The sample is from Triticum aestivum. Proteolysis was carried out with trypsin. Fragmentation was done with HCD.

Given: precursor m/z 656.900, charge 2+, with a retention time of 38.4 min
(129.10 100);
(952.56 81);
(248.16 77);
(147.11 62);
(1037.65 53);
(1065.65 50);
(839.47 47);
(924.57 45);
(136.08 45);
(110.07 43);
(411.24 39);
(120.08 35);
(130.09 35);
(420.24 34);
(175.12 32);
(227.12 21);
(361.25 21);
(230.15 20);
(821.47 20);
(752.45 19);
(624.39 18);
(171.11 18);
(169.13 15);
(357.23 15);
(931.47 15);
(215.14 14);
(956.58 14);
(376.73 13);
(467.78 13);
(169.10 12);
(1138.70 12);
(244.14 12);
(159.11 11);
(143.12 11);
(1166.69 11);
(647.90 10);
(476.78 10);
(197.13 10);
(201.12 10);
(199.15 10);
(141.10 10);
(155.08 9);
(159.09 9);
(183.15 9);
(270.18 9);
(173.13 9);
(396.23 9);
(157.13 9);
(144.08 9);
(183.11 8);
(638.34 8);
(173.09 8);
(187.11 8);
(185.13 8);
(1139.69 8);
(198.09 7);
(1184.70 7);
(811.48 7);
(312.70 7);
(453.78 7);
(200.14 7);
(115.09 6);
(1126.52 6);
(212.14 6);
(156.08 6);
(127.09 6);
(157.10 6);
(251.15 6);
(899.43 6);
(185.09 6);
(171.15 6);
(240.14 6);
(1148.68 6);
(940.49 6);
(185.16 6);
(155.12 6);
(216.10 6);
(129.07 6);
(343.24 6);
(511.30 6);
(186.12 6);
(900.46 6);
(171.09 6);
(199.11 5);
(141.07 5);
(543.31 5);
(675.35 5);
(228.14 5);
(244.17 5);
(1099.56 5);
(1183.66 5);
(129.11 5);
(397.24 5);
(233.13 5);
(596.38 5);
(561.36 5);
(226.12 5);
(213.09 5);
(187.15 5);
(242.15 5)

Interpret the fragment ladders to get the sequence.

The precursor's neutral mass is 1311.785 Da, given m/z 656.900 and charge 2+.

y ions read from the C-terminal end; the starting point is water plus a proton (19.018):
y1 147.11: +128.09 = K
y2 248.16: +101.05 = T
y3 361.25: +113.09 = L/I
y5 561.36: +200.11 = possibly L/I + S, or T + V
y? 956.58: +395.22 = a gap, not read here
MH+ - last y ion: 356.21 = a gap, not read here

Reading the b ions from the N-terminus, with a proton (1.007) as the start:
b2 244.14: +243.13 = possibly D + K, or R + S
b3 357.23: +113.09 = L/I
b5 511.30: +154.07 = possibly G + P
b6 624.39: +113.09 = L/I
b7 752.45: +128.06 = Q
b8 839.47: +87.02 = S
b9 952.56: +113.09 = L/I
b10 1065.65: +113.09 = L/I
b11 1166.69: +101.04 = T
How far from the last b ion to MH+ minus water? 128.09 = K

Combined: <gap 243.13>L<gap 154.07>LQSLLTK. These steps give only the mass of each gap. Each L may be isoleucine.

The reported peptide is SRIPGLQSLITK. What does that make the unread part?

The gap of 243.13 is SR, calculated 243.133.
The gap of 154.07 is PG, calculated 154.074.
Peptide mass: 1311.787 Da (calculated).

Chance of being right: 99%
Peaks accounted for: 147.11: y(1); 248.16: y(2); 361.25: y(3); 561.36: y(5); 956.58: y(9); 244.14: b(2); 357.23: b(3); 511.30: b(5); 624.39: b(6); 312.70: b(6)++; 752.45: b(7); 376.73: b(7)++; 839.47: b(8); 420.24: b(8)++; 952.56: b(9); 476.78: b(9)++; 1065.65: b(10); 1166.69: b(11); 129.10: y(1)-H2O; 130.09: y(1)-NH3; 230.15: y(2)-H2O; 343.24: y(3)-H2O; 227.12: b(2)-NH3; 821.47: b(8)-H2O; 411.24: b(8)-H2O++; 467.78: b(9)-H2O++; 1148.68: b(11)-H2O; 811.48: a(8); 924.57: a(9); 1037.65: a(10); 1138.70: a(11); 647.90: p-H2O++; 127.09: internal PG-CO; 143.12: internal GL-CO; 155.08: internal PG; 171.11: internal GL; 173.13: internal SL-CO; 183.11: internal SL-H2O; 187.15: internal IT-CO; 197.13: internal IT-H2O; 198.09: internal QS-H2O; 201.12: internal SL; 215.14: internal IT; 216.10: internal QS; 396.23: internal PGLQ; 129.11: imm(R)